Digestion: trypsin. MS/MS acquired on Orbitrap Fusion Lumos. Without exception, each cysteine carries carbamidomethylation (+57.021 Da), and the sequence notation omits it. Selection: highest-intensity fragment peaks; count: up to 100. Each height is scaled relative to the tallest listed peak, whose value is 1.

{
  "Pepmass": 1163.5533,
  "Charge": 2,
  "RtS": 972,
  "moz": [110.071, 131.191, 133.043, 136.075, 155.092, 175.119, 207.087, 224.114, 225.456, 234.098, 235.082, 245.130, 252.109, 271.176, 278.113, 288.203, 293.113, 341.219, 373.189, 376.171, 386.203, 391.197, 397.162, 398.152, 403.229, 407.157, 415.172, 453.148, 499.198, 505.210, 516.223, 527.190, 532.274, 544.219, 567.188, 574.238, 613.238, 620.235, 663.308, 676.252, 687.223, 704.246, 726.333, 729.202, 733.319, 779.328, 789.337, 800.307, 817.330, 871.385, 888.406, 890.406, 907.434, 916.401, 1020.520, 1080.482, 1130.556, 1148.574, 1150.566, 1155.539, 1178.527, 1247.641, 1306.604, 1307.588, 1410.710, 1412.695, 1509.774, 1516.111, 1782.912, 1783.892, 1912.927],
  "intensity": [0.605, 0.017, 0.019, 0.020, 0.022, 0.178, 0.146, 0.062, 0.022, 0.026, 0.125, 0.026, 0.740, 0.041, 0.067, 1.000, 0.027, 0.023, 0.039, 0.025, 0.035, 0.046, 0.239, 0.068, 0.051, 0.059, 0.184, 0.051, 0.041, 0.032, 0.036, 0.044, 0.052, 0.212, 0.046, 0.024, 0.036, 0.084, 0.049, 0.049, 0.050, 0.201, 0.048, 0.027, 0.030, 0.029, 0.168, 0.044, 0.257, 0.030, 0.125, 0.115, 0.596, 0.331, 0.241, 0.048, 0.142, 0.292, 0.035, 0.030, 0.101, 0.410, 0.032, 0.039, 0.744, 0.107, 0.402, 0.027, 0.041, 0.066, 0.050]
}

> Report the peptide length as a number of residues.
Length: 18 residues.

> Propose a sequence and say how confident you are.
1. HNYECLVYVQLPFMEDLR (almost certain, 99%)

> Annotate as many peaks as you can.
m/z 175.119: y1
m/z 288.203: y2
m/z 403.229: y3
m/z 532.274: y4
m/z 663.308: y5
m/z 907.434: y7
m/z 1020.520: y8
m/z 1148.574: y9
m/z 1247.641: y10
m/z 1410.710: y11
m/z 1509.774: y12
m/z 252.109: b2
m/z 415.172: b3
m/z 544.219: b4
m/z 704.246: b5
m/z 817.330: b6
m/z 916.401: b7
m/z 1178.527: b9
m/z 271.176: y2-NH3
m/z 386.203: y3-NH3
m/z 890.406: y7-NH3
m/z 1130.556: y9-H2O
m/z 234.098: b2-H2O
m/z 235.082: b2-NH3
m/z 397.162: b3-H2O
m/z 527.190: b4-NH3
m/z 687.223: b5-NH3
m/z 800.307: b6-NH3
m/z 224.114: a2
m/z 516.223: a4
m/z 676.252: a5
m/z 789.337: a6
m/z 888.406: a7
m/z 245.130: internal-PF
m/z 278.113: internal-NY
m/z 293.113: internal-YE
m/z 341.219: internal-VQL
m/z 373.189: internal-CLV
m/z 376.171: internal-PFM
m/z 391.197: internal-YVQ
m/z 407.157: internal-NYE
m/z 505.210: internal-PFME
m/z 567.188: internal-NYEC
m/z 620.235: internal-PFMED
m/z 733.319: internal-PFMEDL
m/z 110.071: Imm-H
m/z 133.043: Imm-C(cam)
m/z 136.075: Imm-Y

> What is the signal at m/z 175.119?
The annotation at m/z 175.119 is y1, which stands for the last residue (R), charge 1+.